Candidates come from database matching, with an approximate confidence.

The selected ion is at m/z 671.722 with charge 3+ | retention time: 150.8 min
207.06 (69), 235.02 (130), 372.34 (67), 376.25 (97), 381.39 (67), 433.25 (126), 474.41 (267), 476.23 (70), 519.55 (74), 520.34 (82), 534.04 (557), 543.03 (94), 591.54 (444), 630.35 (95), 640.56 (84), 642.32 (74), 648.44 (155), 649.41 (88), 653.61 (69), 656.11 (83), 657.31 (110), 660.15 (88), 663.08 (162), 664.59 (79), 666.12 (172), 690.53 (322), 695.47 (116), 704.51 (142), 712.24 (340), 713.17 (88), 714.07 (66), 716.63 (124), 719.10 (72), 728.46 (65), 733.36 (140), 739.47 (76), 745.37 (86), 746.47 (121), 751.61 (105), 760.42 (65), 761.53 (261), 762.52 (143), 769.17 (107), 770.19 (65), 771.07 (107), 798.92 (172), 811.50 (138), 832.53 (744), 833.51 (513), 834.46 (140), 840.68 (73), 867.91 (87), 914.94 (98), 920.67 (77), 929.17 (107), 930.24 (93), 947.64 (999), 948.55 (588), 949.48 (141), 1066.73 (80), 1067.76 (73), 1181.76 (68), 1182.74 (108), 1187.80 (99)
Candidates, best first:
1. [+229.1629]-FGLTLAPHPFNITISR 99%
Chemical formula: C92[13C]4H150N23[15N]O23
Theoretical neutral mass: 2012.1410 Da
Intensity explained: 53%
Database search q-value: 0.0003
Protein: Cytochrome P450 2U1 (CYP2U1, Q7Z449)
Location: 528-543
Order taken from the database: F1-T4, P9-F10, N11-I12, T13-R16
Fragment annotation: 476.23 -> y_4; 947.64 -> y_8; 474.41 -> y_8 2+; 543.03 -> y_9 2+; 1181.76 -> y_10; 591.54 -> y_10 2+; 648.44 -> b_4; 761.53 -> b_5; 832.53 -> b_6; 1066.73 -> b_8; 534.04 -> b_8 2+; 656.11 -> b_10 2+; 630.35 -> b_4-H2O; 760.42 -> b_12-H2O 2+; 519.55 -> a_3; 666.12 -> precursor-H2O 3+; 762.52 -> b_5 isotope; 833.51 -> b_6 isotope; 948.55 -> y_8 isotope

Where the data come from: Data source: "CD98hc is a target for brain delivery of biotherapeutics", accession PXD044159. Sampled organism(s): Homo sapiens. The sample was digested using trypsin. Data were collected with CID fragmentation on Orbitrap Fusion. MS2 resolution: low (0.5 m/z tolerance).